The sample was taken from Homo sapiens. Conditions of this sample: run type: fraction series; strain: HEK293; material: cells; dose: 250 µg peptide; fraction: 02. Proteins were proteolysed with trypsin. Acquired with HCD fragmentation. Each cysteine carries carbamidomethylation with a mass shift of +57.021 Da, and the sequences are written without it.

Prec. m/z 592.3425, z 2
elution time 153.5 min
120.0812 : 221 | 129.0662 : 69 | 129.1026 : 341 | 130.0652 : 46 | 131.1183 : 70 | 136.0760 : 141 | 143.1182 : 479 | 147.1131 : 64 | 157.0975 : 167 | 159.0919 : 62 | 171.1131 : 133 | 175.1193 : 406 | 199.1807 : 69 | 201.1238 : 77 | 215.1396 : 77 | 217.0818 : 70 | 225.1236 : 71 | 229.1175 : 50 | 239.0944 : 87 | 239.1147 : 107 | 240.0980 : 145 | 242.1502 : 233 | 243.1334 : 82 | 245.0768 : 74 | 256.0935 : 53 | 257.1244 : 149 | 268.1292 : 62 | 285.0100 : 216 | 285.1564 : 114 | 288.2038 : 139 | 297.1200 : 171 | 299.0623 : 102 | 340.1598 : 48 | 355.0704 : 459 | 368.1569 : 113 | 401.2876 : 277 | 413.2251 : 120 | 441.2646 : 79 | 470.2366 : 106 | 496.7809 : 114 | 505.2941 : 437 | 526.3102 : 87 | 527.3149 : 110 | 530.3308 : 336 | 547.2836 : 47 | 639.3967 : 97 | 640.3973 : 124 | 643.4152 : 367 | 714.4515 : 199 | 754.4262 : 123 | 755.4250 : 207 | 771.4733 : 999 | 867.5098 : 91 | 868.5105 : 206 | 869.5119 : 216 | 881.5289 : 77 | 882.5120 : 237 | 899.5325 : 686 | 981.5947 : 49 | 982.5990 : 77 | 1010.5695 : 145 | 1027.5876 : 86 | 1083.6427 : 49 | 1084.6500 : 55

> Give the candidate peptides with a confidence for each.
(carb)-IQQGALELLR [0.99]

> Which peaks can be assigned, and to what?
y1 175.1193, y2 288.2038, y3 401.2876, y4 530.3308, y5 643.4152, y6 714.4515, y7 771.4733, y8 899.5325, y9 1027.5876, b1 157.0975, b2 285.1564, b4 470.2366, y8-18 881.5289, y8-17 882.5120, y8-18^2+ 441.2646, y9-17 1010.5695, y9-18^2+ 505.2941, b2-17 268.1292, a1 129.1026, int(GA) 129.0662, int(LE-28) 215.1396, int(LE-18) 225.1236, int(GAL) 242.1502, int(LE) 243.1334, int(QQ) 257.1244

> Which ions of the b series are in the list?
b1, b2 and b4.

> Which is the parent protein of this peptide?
Nuclear pore complex protein Nup205 (NUP205, Q92621), residues 1566 to 1575.

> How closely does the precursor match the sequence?
m/z calculated: 592.3433. Resulting error: -1.4 ppm.